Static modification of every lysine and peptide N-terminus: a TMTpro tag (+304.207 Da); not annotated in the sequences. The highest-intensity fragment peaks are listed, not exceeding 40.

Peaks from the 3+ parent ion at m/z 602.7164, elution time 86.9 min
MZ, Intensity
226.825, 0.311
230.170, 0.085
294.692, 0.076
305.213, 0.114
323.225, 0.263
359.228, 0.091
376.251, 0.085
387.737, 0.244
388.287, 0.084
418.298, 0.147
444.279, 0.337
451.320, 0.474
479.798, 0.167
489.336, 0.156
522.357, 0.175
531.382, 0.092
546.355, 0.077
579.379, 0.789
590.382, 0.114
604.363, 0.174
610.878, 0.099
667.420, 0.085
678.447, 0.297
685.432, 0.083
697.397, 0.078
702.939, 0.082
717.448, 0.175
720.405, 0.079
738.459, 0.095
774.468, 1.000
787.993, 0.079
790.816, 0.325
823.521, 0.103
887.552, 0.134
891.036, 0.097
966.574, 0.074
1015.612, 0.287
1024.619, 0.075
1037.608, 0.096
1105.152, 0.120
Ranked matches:
1. GEILGIAGLVGAK (99%)
Modified residues: only the fixed ones
Elemental formula: C70[13C]14H146N16[15N]4O22
Monoisotopic mass: 1805.1272 Da
Cleavages seen: 9 of 12
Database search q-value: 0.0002
Stretches of unproven order: G1-I3, A7-G8
Interpreted peaks: tag ion (305.213) | y1 (451.320) | y2 (522.357) | y3 (579.379) | b3 (604.363) | y4 (678.447) | b4 (717.448) | b5 (774.468) | b6 (887.552) | b8 (1015.612)

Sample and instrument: For digestion, trypsin was used. Data were collected on Orbitrap Fusion Lumos.